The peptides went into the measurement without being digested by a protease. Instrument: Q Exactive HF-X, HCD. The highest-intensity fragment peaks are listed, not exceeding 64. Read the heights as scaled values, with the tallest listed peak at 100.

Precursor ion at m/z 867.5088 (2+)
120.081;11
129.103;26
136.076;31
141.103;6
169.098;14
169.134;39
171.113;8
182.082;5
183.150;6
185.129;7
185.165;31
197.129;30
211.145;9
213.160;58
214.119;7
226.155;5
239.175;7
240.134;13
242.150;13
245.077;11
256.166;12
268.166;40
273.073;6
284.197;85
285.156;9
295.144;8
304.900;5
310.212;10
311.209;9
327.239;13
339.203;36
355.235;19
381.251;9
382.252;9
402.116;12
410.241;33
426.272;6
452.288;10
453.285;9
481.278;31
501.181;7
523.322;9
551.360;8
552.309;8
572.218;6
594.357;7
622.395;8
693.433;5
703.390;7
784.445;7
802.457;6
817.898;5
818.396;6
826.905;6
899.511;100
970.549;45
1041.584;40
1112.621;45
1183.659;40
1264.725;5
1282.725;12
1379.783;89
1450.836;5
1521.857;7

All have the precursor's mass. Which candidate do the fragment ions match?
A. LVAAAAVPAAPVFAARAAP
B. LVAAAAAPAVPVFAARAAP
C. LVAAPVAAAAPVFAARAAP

The answer is C.

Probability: 99%
Fragment annotation: 120.081 is immonium F | 169.098 is y2-H2O | 169.134 is internal PV-CO | 171.113 is internal VA | 185.165 is a2 | 197.129 is internal PV | 213.160 is b2 | 214.119 is internal AAA | 240.134 is y3-H2O | 242.150 is internal VAA | 268.166 is internal APV | 284.197 is b3 | 285.156 is internal AAAA | 327.239 is a4 | 339.203 is internal VAAP | 355.235 is b4 | 410.241 is internal PVAAA | 452.288 is b5 | 481.278 is internal PVAAAA | 551.360 is b6 | 622.395 is b7 | 693.433 is b8 | 703.390 is y7 | 802.457 is y8 | 899.511 is y9 | 970.549 is y10 | 1041.584 is y11 | 1112.621 is y12 | 1183.659 is y13 | 1282.725 is y14 | 1379.783 is y15 | 1521.857 is y17